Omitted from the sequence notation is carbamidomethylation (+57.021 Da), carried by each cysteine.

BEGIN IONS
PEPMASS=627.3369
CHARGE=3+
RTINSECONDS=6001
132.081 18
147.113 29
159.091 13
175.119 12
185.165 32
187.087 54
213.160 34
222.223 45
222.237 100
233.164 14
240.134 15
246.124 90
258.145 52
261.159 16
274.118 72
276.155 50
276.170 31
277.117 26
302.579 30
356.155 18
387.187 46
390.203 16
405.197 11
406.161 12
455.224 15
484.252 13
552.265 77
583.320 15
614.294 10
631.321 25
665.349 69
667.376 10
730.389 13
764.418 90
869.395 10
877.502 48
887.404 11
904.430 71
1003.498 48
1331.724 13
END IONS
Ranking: {"SWFKPSGNVLVIFEEK": "99%"}
Modified residues: none | Molecular formula: C90H134N20O24 | Explained intensity: 73% | Bonds covered: 10 of 15 | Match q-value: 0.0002 | Measured neutral mass: 1878.989 Da | Residues whose order the peaks leave open: S1-W2, F3-K4, P5-N8
Identified fragments: {"147.113": "y1 +K", "276.155": "y2 +E", "405.197": "y3 +E", "552.265": "y4 +F", "665.349": "y5 +I", "764.418": "y6 +V", "877.502": "y7 +L", "1331.724": "y12", "274.118": "b2 +SW", "904.430": "b8", "1003.498": "b9 +V", "258.145": "y2-H2O", "387.187": "y3-H2O", "887.404": "b8-NH3", "246.124": "a2", "185.165": "int(VL-CO)", "213.160": "int(VL)", "233.164": "int(IF-CO)", "261.159": "int(IF)", "276.170": "int(FK)", "277.117": "int(FE)", "356.155": "int(PSGN)", "390.203": "int(IFE)", "406.161": "int(FEE)", "455.224": "int(PSGNV)", "159.091": "imm(W)"}

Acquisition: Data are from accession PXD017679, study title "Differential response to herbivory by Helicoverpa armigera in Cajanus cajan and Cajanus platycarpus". The sample was obtained from Cajanus cajan. Recorded for this sample: material: leaf. Proteins were subjected to digestion with trypsin. The mass spectrometer used for acquisition was Q Exactive HF.